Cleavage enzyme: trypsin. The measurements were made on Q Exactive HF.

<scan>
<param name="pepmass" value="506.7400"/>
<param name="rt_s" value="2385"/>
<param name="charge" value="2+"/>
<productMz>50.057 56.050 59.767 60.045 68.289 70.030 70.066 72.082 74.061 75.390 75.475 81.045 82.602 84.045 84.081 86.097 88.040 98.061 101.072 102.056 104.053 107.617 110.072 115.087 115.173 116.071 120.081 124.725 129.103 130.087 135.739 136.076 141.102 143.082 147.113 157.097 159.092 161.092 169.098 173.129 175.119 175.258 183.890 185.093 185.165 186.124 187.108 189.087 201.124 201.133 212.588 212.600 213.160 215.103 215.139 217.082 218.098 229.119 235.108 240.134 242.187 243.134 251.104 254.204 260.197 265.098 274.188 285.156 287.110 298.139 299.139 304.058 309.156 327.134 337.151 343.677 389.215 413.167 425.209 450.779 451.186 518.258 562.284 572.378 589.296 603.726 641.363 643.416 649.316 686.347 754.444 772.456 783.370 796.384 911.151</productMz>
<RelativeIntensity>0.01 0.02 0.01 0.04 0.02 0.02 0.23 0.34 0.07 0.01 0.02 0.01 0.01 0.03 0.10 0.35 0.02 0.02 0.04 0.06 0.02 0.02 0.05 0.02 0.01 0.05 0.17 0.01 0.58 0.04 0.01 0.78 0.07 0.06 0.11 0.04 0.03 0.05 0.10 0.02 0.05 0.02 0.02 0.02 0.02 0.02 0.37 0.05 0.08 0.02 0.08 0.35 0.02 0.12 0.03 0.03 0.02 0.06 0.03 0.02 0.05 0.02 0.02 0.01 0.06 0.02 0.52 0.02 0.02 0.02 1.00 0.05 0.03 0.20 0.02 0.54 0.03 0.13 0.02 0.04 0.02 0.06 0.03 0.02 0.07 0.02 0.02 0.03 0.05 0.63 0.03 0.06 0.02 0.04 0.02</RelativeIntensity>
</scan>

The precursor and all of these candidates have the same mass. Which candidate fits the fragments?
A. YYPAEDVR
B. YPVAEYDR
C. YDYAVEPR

A, that is, YYPAEDVR. Matched b and y ions per candidate: 9 for A, 2 for B and 2 for C.

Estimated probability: 0.99
Annotated peaks: 175.119 -> y_1 +R; 274.188 -> y_2 +V; 389.215 -> y_3 +D; 518.258 -> y_4 +E; 589.296 -> y_5 +A; 686.347 -> y_6 +P; 343.677 -> y_6^2+; 425.209 -> y_7^2+ +Y; 327.134 -> b_2 +YY; 299.139 -> a_2; 141.102 -> internal PA-CO; 169.098 -> internal PA; 187.108 -> internal DV-CO; 215.103 -> internal DV; 298.139 -> internal PAE; 413.167 -> internal PAED; 70.066 -> imm. P; 72.082 -> imm. V; 84.045 -> imm. E-H2O; 88.040 -> imm. D; 102.056 -> imm. E; 136.076 -> imm. Y